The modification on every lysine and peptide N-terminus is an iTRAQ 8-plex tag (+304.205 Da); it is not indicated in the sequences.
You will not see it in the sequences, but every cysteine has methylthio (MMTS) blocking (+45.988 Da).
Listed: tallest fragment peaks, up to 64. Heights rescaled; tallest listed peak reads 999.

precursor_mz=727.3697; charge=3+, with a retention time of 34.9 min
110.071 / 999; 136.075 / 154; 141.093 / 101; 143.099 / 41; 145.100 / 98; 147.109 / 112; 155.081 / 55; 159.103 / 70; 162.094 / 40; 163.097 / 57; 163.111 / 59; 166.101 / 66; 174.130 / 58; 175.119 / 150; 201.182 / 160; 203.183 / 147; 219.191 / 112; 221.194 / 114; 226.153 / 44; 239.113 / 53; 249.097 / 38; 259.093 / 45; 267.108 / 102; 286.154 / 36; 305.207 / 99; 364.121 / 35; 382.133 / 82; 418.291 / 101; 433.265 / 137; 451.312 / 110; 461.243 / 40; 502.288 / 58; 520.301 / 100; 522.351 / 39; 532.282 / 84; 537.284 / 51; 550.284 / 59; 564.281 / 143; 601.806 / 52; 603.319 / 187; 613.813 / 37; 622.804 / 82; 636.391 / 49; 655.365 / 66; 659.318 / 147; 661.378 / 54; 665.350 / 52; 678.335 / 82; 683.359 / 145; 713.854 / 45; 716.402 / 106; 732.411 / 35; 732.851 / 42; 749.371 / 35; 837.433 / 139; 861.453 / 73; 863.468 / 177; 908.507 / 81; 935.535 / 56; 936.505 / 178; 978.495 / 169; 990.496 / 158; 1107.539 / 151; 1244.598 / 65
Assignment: QSYPGVHEDFIAAASQR
Confidence in the match: very high, 99%
PTMs: only the fixed ones
Explained intensity: 62%
Bond coverage: 13 of 16
Observed mass: 2179.087 Da
Residues the ladder does not order: P4-G5, A14-Q16
Matched peaks: [(110.071, "immonium H"), (603.319, "y6"), (936.505, "b6"), (863.468, "y8"), (978.495, "y9"), (136.075, "immonium Y"), (1107.539, "y10"), (175.119, "y1"), (659.318, "b9++"), (683.359, "b3"), (837.433, "b5"), (433.265, "b1"), (716.402, "y7"), (267.108, "internal HE"), (520.301, "b2"), (532.282, "y5"), (622.804, "y11++"), (382.133, "internal HED"), (908.507, "a6"), (655.365, "a3"), (1244.598, "y11"), (502.288, "b2-H2O"), (155.081, "internal PG"), (239.113, "internal HE-CO"), (601.806, "b8++"), (665.350, "b3-H2O"), (537.284, "b7++"), (732.851, "b10++"), (461.243, "y4"), (249.097, "internal HE-H2O"), (749.371, "y14++"), (364.121, "internal HED-H2O")]

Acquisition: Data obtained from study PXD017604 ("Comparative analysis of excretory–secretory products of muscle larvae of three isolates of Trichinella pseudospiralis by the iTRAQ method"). The sample analysed here came from Trichinella pseudospiralis. ES proteins digested enzymatically, labelled with iTRAQ (113/117 USA, 114/118 AUS, 115/119 RUS), pooled and fractionated; LC-MS/MS on Q Exactive. Sample details: material: excretory-secretory products of muscle larvae; time: muscle larva stage; isolates mixed: USA, Australia, Russia (2 channels each). Enzymatic digestion was performed using trypsin. The instrument in this experiment was Q Exactive.